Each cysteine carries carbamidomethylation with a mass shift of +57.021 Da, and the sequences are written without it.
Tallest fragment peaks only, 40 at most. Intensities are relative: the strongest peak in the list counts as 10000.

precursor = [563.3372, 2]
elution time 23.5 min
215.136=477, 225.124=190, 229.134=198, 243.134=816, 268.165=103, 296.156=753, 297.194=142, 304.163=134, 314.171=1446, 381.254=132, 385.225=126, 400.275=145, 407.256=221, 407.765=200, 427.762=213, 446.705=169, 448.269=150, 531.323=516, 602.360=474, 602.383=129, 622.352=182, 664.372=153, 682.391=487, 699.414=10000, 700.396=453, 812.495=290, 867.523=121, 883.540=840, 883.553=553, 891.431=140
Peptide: ELAIPAKVER, secure
Modified residues: none | Chemical formula: C50H88N14O15 | Calculated monoisotopic mass: 1124.6554 Da | Explained intensity: 84% | Bonds covered: 6 of 9 | From protein: Uncharacterized protein (BruAb1_1468, Q57C38) | Position in protein: 114-123 | Taxon: Brucella abortus | Order taken from the database: E1-L2, K7-V8, E9-R10
Matched peaks:
215.136=477 a2, 225.124=190 b2-H2O, 229.134=198 none, 243.134=816 b2, 268.165=103 none, 296.156=753 b3-H2O, 297.194=142 int PAK, 304.163=134 y2, 314.171=1446 b3, 381.254=132 none, 385.225=126 y3-H2O, 400.275=145 none, 407.256=221 none, 407.765=200 none, 427.762=213 none, 446.705=169 none, 448.269=150 none, 531.323=516 y4, 602.360=474 y5, 602.383=129 none, 622.352=182 none, 664.372=153 none, 682.391=487 y6-NH3, 699.414=10000 y6, 700.396=453 none, 812.495=290 y7, 867.523=121 none, 883.540=840 y8, 883.553=553 none, 891.431=140 none

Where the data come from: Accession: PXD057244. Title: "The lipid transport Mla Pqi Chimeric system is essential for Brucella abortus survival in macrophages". Organism: Brucella abortus. Experimental condition: material: cell lysate; extract: Strep-tag affinity pull-down of MpcA (MagStrep XT beads). Digestion of the proteins employed trypsin. Mass spectrometer used: timsTOF Pro.